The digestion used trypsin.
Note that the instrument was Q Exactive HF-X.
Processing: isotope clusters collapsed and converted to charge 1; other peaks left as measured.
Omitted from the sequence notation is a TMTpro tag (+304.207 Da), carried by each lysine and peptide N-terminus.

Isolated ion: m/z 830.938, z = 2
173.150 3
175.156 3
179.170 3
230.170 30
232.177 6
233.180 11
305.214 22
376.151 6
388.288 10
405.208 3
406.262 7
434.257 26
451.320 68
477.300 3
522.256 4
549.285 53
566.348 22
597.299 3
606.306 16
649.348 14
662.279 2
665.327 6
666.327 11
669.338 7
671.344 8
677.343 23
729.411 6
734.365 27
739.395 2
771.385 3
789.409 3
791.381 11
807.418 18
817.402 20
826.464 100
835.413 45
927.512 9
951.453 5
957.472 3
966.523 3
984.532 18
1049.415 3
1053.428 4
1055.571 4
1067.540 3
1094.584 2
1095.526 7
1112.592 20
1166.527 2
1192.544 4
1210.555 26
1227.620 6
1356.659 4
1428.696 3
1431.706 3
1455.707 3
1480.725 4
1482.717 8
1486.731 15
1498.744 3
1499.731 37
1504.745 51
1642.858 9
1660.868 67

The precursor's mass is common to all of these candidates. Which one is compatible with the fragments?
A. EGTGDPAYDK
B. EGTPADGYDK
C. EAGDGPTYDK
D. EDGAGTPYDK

EDGAGTPYDK, option D. How many b and y ions does each candidate match? 8 for A, 7 for B, 11 for C and 17 for D.

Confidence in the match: 0.99
Peak labels:
| m/z | ion |
|---|---|
| 305.21 | cleaved tag |
| 376.15 | PYD internal |
| 406.26 | a1 |
| 434.26 | b1 |
| 451.32 | y1 |
| 549.29 | b2 |
| 566.35 | y2 |
| 606.31 | b3 |
| 649.35 | a4 |
| 677.34 | b4 |
| 729.41 | y3 |
| 734.37 | b5 |
| 807.42 | a6 |
| 817.40 | b6-18 |
| 826.46 | y4 |
| 835.41 | b6 |
| 927.51 | y5 |
| 966.52 | y6-18 |
| 984.53 | y6 |
| 1055.57 | y7 |
| 1067.54 | a8 |
| 1094.58 | y8-18 |
| 1095.53 | b8 |
| 1112.59 | y8 |
| 1192.54 | b9-18 |
| 1210.56 | b9 |
| 1227.62 | y9 |
| 1660.87 | precursor |